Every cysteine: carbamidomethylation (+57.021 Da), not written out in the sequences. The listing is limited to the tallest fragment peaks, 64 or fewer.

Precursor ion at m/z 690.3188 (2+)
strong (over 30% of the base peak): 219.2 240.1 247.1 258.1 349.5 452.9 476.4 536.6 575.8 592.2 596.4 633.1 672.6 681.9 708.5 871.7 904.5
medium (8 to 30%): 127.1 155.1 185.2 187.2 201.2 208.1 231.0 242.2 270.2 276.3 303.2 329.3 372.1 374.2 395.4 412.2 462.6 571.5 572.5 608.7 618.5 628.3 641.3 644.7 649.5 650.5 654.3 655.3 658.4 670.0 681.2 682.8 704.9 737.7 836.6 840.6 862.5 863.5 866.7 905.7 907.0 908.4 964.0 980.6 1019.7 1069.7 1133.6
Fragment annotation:
m/z 276.3: y2 +TR
m/z 536.6: y4 +M[+15.9949]L
m/z 708.5: y6 +GD
m/z 904.5: y8 +PV
m/z 452.9: y8++
m/z 1019.7: y9 +D
m/z 1133.6: y10 +N
m/z 247.1: b2 +M[+15.9949]V
m/z 476.4: b4 +ND
m/z 672.6: b6 +PV
m/z 654.3: b6-H2O
m/z 219.2: a2
m/z 905.7: y8 isotope
Rank 1: M[+15.9949]VNDPVGDM[+15.9949]LTR
ID confidence: 99%
Modifications: oxidation on M1 and oxidation on M9 | Elemental formula: C55H94N16O21S2 | Calculated mass: 1378.6221 Da | Intensity explained: 30% | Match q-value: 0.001 | Protein's organism: Methylorubrum extorquens | Measured neutral mass: 1378.623 Da

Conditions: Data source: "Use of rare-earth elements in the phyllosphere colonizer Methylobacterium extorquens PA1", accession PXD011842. This one is from Methylorubrum extorquens PA1. Sample details: strain: PA1; material: bacterial cells. The peptides result from digestion with trypsin. MS2 spectra: HCD, acquired on Orbitrap Fusion. Fragment tolerance: 0.5 m/z.